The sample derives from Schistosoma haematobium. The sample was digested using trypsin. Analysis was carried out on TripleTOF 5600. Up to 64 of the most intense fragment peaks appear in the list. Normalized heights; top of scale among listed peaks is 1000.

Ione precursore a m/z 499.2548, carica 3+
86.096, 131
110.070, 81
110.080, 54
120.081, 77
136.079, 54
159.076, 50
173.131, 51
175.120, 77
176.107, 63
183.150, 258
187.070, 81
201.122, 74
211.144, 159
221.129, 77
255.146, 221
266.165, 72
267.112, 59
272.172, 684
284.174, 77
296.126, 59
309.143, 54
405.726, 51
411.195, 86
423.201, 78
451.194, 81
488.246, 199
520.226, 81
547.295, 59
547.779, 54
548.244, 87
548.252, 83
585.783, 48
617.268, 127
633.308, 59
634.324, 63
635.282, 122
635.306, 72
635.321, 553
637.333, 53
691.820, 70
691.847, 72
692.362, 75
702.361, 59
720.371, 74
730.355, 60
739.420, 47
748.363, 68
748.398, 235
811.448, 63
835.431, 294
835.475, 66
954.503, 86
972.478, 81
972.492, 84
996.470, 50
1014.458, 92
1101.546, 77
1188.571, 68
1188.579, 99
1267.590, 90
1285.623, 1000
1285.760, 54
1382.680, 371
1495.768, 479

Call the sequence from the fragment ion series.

Since the precursor at m/z 499.2548 has charge 3+, its neutral mass is 1494.743 Da.

Series: y; read from: C-terminus; start: water plus a proton (19.018):
y1 175.120: +156.102 = R
y2 272.172: +97.052 = P
y4 488.246: +216.074 = perhaps D + T, or E + S (order unknown)
y5 635.321: +147.075 = F
y6 748.398: +113.077 = L/I
y7 835.431: +87.033 = S
y8 972.492: +137.061 = H
y9 1101.546: +129.054 = E
y10 1188.571: +87.025 = S
y11 1285.623: +97.052 = P
y12 1382.680: +97.057 = P
MH+ - last y ion: 113.07 = L/I

b series, read from the N-terminus, starting from a proton (1.007):
b2 211.144: +210.137 = perhaps L/I + P (order unknown)
b 748.363: +537.219 = residues not identified by this step

From these steps alone: LPPSEHSLF<216.074>PR. Read L as L or I.

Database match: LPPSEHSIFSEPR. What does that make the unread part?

216.074 Da is SE, whose residues add up to 216.075.
Whole peptide: calculated 1494.747 Da, measured 1494.743.

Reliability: 0.99
Assignments:
175.120,y1
272.172,y2
488.246,y4
635.321,y5
748.398,y6
835.431,y7
972.492,y8
1101.546,y9
1188.571,y10
1285.623,y11
1382.680,y12
691.847,y12++
211.144,b2
748.363,b7
255.146,y2-NH3
585.783,y10-H2O++
1267.590,y11-H2O
730.355,b7-H2O
183.150,a2
720.371,a7
1495.768,precursor
451.194,int. PSEH
548.252,int. PPSEH
635.282,int. PPSEHS
86.096,immonium L/I
110.070,immonium H
120.081,immonium F